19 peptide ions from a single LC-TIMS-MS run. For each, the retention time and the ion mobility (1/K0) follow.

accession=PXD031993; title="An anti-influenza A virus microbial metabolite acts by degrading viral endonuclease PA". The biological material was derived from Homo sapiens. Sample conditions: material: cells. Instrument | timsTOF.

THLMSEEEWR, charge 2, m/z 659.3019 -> 1/K0 0.960, RT 24.3 min
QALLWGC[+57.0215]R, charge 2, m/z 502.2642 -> 1/K0 0.884, RT 40.4 min
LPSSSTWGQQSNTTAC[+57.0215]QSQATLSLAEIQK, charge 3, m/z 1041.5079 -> 1/K0 1.083, RT 56.2 min
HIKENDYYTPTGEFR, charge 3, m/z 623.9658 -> 1/K0 0.878, RT 24.0 min
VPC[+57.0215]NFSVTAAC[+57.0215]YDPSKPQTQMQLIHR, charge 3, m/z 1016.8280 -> 1/K0 1.152, RT 48.7 min
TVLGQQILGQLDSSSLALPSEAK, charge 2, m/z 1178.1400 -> 1/K0 1.321, RT 79.3 min
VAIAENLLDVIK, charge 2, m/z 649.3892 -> 1/K0 0.966, RT 76.3 min
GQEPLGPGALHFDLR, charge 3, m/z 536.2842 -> 1/K0 0.802, RT 55.8 min
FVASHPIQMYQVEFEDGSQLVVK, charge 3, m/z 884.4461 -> 1/K0 1.036, RT 65.3 min
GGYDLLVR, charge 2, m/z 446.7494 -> 1/K0 0.827, RT 39.8 min
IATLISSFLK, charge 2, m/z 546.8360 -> 1/K0 0.881, RT 73.7 min
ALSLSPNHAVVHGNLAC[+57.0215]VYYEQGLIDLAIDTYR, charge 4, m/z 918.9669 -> 1/K0 1.024, RT 80.3 min
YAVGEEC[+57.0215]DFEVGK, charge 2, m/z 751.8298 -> 1/K0 1.028, RT 36.3 min
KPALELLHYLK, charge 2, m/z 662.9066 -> 1/K0 1.023, RT 47.0 min
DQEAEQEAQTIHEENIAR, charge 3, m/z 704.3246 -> 1/K0 0.965, RT 23.5 min
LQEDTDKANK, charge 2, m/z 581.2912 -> 1/K0 0.898, RT 6.5 min
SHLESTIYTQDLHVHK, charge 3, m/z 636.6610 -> 1/K0 0.926, RT 23.5 min
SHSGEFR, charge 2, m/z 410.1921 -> 1/K0 0.777, RT 5.8 min
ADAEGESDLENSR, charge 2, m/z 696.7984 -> 1/K0 0.967, RT 10.5 min